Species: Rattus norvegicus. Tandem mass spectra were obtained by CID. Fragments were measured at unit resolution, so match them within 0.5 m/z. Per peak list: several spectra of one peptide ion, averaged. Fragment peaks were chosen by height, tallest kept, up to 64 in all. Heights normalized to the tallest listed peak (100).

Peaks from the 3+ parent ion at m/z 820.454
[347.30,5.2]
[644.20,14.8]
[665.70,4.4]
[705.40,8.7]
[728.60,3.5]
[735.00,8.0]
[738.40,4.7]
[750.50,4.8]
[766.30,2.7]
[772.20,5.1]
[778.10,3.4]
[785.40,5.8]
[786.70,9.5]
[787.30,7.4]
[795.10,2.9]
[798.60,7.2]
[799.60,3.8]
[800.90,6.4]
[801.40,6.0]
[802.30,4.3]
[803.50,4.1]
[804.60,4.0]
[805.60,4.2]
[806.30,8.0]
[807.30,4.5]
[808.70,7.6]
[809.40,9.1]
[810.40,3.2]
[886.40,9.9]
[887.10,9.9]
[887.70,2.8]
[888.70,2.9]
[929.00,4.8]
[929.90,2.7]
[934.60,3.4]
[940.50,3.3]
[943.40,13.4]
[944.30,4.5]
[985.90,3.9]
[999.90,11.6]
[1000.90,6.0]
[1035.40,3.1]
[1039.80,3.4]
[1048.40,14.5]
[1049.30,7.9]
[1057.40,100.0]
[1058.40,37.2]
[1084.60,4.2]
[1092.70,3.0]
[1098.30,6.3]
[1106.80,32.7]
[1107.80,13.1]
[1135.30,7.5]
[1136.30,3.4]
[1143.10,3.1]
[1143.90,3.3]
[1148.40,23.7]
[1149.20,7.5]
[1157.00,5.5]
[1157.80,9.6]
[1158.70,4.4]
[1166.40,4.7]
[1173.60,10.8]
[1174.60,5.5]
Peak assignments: 787.30 y7, 644.20 y11(2+), 735.00 y19(3+), 1173.60 b11, 886.40 b16(2+), 999.90 b18(2+), 1057.40 b19(2+), 1106.80 b20(2+), 943.40 b17(2+) or a9, 1048.40 b19-NH3(2+) or b19-H2O(2+), 1148.40 b21-H2O(2+) or b21-NH3(2+), 1174.60 b11 M+1
Matches: {"GAEQLRSKTSDRLETVILDVTK": "confident, 99%"}
Calculated monoisotopic mass: 2458.3391 Da
Explained intensity: 45%
Bond coverage: 7 of 21
Residues the ladder does not order: G1-E3, Q4-D11, R12-T15, T21-K22